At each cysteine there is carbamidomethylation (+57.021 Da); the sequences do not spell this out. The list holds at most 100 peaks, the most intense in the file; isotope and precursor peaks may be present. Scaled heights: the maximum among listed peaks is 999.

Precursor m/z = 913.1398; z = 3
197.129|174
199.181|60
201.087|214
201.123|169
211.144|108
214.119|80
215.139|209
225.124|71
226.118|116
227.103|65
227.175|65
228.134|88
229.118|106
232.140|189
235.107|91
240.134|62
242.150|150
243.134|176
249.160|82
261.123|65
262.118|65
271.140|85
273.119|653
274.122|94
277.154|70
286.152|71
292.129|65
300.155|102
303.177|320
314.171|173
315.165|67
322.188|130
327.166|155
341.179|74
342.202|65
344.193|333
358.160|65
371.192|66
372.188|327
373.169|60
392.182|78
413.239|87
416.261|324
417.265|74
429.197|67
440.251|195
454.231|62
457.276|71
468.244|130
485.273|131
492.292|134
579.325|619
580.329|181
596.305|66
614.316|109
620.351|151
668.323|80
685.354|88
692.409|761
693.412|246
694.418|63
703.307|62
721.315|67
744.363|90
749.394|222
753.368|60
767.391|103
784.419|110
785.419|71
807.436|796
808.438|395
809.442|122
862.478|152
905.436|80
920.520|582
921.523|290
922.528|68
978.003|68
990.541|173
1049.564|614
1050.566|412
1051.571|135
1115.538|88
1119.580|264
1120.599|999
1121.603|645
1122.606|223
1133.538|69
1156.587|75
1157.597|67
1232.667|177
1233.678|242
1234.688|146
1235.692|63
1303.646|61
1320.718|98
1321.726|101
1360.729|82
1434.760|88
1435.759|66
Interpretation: TGNVLEAVKEDFNSLAELDIYIAGR - 0.99
PTMs: none | Elemental formula: C121H193N31O41 | Bond coverage: 19 of 24 | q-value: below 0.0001 | Taxon: Aliivibrio salmonicida | Observed mass: 2736.398 Da
Ion assignments: 201.087 EA internal, 201.123 SL internal, 214.119 NV internal, 215.139 LE-CO internal, 225.124 LE-H2O internal, 229.118 LD internal, 232.140 y2, 242.150 IAG internal, 243.134 LE internal, 249.160 IY-CO internal, 262.118 FN internal, 271.140 GNV internal, 273.119 b3, 274.122 b3 13C, 277.154 IY internal, 286.152 y3-NH3, 300.155 EAV internal, 303.177 y3, 314.171 LEA internal, 315.165 NSL internal, 342.202 VLE internal, 344.193 a4, 358.160 ELD internal, 372.188 b4, 392.182 DIY internal, 413.239 VLEA internal, 416.261 y4, 417.265 y4 13C, 429.197 AELD internal, 457.276 a5, 468.244 b5-NH3, 485.273 b5, 579.325 y5, 580.329 y5 13C, 596.305 b6-H2O, 614.316 b6, 668.323 b7-NH3, 685.354 b7, 692.409 y6, 693.412 y6 13C, 694.418 y6 13C2, 767.391 b8-NH3, 784.419 b8, 785.419 b8 13C, 807.436 y7, 808.438 y7 13C, 809.442 y7 13C2, 920.520 y8, 921.523 y8 13C, 922.528 y8 13C2, 1049.564 y9, 1050.566 y9 13C, 1051.571 y9 13C2, 1120.599 y10, 1121.603 y10 13C, 1122.606 y10 13C2, 1156.587 b11, 1157.597 b11 13C, 1233.678 y11, 1234.688 y11 13C, 1235.692 y11 13C2, 1303.646 b12, 1320.718 y12, 1321.726 y12 13C, 1434.760 y13, 1435.759 y13 13C

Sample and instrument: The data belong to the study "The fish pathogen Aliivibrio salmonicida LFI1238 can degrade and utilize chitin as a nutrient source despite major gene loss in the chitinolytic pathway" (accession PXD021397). Taxonomy: Aliivibrio salmonicida LFI1238. Sample conditions: strain: LFI1238; medium: minimal medium with 1% beta-chitin as sole carbon source; time: mid-exponential phase. The proteins underwent trypsin digestion. The instrument in this experiment was Q Exactive; ions were fragmented by HCD.